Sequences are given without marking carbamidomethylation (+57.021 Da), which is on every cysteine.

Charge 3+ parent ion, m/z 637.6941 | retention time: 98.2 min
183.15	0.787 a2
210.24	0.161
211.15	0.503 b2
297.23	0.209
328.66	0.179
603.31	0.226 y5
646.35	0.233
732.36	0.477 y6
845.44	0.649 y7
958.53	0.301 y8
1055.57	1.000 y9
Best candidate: PITGKPYVPLLEAEEVR [90%]
Mods: none
Calculated mass: 1910.0513 Da
Error: +4.8 ppm
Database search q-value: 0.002
Protein: ATP-dependent RNA helicase DHX30 (DHX30, Q7L2E3)
Species: Homo sapiens
Neutral mass: 1910.060 Da
Order not fixed by the main ion series: P1-I2, T3-V8, A13-R17

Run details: Source species: Homo sapiens. Digest: trypsin. Instrument: Orbitrap Exploris 480 (fragmentation by HCD).